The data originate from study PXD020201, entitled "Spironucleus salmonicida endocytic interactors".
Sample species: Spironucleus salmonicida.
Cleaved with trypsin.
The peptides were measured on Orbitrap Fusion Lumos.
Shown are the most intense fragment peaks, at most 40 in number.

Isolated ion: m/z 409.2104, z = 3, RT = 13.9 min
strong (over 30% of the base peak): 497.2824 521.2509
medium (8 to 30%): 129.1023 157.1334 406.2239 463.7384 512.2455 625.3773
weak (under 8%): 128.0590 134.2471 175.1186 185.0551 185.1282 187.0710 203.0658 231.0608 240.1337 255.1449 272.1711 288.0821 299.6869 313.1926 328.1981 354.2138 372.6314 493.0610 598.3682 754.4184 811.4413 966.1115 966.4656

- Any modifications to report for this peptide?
  None.

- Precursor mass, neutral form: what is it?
  1224.609 Da, which is the difference m/z − 1.00728 multiplied by 3.

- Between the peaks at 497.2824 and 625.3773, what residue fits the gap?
  Difference 128.0949, in line with lysine (K) (residue mass 128.0950).

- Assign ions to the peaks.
  y1	175.1186
y2	272.1711
y4	497.2824
y5	625.3773
y5 2+	313.1926
y6	754.4184
y7	811.4413
y7 2+	406.2239
y8 2+	463.7384
y9 2+	521.2509
b2	185.1282
y2-NH3	255.1449
y9-H2O 2+	512.2455
a2	157.1334
int(GE)	187.0710
int(DD-CO)	203.0658
int(DD)	231.0608
int(DDG)	288.0821
int(KPQ)	354.2138

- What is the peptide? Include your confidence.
  AIDDGEKPQPR
Estimated confidence: almost certain

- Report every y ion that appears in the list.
  y1, y2, y4, y5, y6, y7, y8 and y9.